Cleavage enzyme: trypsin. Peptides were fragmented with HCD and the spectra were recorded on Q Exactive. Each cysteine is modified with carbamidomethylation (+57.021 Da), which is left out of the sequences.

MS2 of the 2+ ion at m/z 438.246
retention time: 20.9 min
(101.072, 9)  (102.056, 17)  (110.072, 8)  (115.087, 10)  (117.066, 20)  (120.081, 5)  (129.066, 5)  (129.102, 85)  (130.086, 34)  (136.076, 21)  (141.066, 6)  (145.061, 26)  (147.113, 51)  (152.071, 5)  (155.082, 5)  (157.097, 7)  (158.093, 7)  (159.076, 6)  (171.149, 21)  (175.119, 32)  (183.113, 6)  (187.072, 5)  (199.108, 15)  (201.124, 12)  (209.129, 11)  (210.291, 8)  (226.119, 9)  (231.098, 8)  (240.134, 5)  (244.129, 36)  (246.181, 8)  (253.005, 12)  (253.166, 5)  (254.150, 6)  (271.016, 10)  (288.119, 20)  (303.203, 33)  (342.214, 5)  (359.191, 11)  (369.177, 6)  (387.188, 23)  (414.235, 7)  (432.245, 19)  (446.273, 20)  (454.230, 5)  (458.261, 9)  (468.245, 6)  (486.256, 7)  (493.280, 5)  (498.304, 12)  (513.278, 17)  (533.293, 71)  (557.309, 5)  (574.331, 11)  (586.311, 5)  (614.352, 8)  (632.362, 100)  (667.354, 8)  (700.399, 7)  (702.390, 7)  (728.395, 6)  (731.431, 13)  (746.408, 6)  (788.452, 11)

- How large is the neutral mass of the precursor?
  That works out to 874.477 Da: (m/z − 1.00728) × 2.

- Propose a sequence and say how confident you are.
  1) SGVVTEGVK (prob. 99%)

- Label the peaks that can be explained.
  147.113  y1
246.181  y2
303.203  y3
432.245  y4
533.293  y5
632.362  y6
731.431  y7
788.452  y8
145.061  b2
244.129  b3
129.102  y1-H2O
130.086  y1-NH3
414.235  y4-H2O
614.352  y6-H2O
226.119  b3-H2O
117.066  a2
157.097  internal GV
159.076  internal EG-CO
183.113  internal VT-H2O
187.072  internal EG
201.124  internal VT
231.098  internal TE
288.119  internal TEG
387.188  internal VTEG
102.056  Imm-E

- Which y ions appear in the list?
  y1, y2, y3, y4, y5, y6, y7 and y8.